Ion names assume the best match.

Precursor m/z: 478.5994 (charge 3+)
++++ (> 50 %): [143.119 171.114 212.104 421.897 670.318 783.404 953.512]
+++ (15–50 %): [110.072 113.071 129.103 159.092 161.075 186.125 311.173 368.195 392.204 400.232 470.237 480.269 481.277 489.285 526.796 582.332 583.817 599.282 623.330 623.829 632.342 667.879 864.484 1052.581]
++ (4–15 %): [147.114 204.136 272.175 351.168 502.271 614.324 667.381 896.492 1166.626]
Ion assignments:
  110.072 imm. H
  129.103 y1-H2O
  143.119 a2
  147.114 y1
  171.114 b2
  186.125 y2-H2O
  204.136 y2
  212.104 int(PN)
  311.173 int(PNV)
  368.195 int(PNVG)
  392.204 y7^2+
  421.897 y12^3+
  470.237 y4
  481.277 b5
  526.796 y10^2+
  583.817 y11^2+
  599.282 y5
  623.330 y12-H2O^2+
  623.829 y12-NH3^2+
  632.342 y12^2+
  670.318 y6
  783.404 y7
  896.492 y8
  953.512 y9
  1052.581 y10
  1166.626 y11
Candidate: VAPNVGILAEHEGK
Certainty: 0.99
Mods: none; Calculated mass: 1432.7674 Da; Bond coverage: 11 of 13; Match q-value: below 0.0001; Neutral mass: 1432.776 Da

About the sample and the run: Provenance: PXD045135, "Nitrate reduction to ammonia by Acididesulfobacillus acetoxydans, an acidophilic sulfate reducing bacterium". The sample derives from Acididesulfobacillus acetoxydans. Cells sonicated, proteins reduced, alkylated, captured by protein aggregation capture, trypsin digested, C8 cleanup; nanoLC EASY-nLC1000 C18 50 min gradient, Orbitrap Exploris 480 DDA, MaxQuant LFQ. Experimental condition: strain: DSM 29876; material: cells; medium: anoxic basal medium with glycerol and yeast extract; time: mid-exponential phase; treatment: nitrate as electron acceptor (20 mM nitrate). Proteolysis: trypsin. MS/MS on Orbitrap Exploris 480, fragmentation by HCD.